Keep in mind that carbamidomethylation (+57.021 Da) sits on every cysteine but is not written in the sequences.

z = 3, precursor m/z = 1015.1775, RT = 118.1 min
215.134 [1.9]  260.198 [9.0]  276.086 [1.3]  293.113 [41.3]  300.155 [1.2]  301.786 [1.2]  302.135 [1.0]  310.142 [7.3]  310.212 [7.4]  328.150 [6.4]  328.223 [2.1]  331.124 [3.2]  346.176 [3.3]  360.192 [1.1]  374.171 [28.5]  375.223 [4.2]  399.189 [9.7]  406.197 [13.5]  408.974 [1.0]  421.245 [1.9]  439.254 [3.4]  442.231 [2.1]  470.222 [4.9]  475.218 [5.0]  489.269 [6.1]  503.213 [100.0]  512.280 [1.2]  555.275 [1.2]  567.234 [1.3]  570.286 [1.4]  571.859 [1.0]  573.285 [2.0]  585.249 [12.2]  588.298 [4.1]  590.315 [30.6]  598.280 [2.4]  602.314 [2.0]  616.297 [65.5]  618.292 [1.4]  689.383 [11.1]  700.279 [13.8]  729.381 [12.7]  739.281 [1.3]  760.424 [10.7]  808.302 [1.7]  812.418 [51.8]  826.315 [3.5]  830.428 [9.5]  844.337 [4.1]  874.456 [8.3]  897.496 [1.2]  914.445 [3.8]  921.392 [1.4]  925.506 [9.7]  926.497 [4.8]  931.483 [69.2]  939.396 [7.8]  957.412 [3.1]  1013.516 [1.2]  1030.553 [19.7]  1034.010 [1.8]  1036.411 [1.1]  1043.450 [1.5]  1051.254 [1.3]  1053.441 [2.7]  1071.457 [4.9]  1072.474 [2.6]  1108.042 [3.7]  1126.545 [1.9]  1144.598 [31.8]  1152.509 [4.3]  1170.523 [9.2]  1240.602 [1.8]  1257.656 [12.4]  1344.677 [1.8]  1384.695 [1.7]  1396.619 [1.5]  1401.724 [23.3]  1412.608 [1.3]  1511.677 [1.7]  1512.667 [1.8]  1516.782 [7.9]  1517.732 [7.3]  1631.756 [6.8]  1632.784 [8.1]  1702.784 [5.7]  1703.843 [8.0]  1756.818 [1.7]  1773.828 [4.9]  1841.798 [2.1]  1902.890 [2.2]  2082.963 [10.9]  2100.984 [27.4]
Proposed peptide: (-18.01)-EVYELLTIPTEAADDGSLNVGNAVTNDLK, probability 75%
Precursor neutral mass: 3042.511 Da
Labelled peaks: y2 = 260.198, internal YE = 293.113, internal TEA = 302.135, internal PTE-H2O = 310.142, internal LLT-H2O = 310.212, internal PTE = 328.150, internal LLT = 328.223, internal TND = 331.124, a3 = 346.176, b3 = 374.171, y3 = 375.223, internal PTEA = 399.189, internal YEL = 406.197, internal PTEAA = 470.222, a4 = 475.218, y4 = 489.269, b4 = 503.213, y5-NH3 = 573.285, internal PTEAAD = 585.249, a5 = 588.298, y5 = 590.315, b5-H2O = 598.280, b5 = 616.297, y6 = 689.383, b6 = 729.381, y7 = 760.424, b7-H2O = 812.418, b7 = 830.428, y8 = 874.456, y9-NH3 = 914.445, b8-H2O = 925.506, y9 = 931.483, y10-NH3 = 1013.516, y10 = 1030.553, y11 = 1144.598, y12 = 1257.656, y14-NH3 = 1384.695, y14 = 1401.724, y15 = 1516.782, y16 = 1631.756, y18-NH3 = 1756.818, y18 = 1773.828, y19 = 1902.890, y21-H2O = 2082.963, y21 = 2100.984

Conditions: Taxon: Sordaria macrospora. Conditions of this sample: strain: R19027 (wild type); genotype: wild type; genome: PRJNA391581; material: mycelium; time: 7 days; medium: BMM liquid medium; method: trypsin digestion, pH 8. Digestion of the proteins employed trypsin.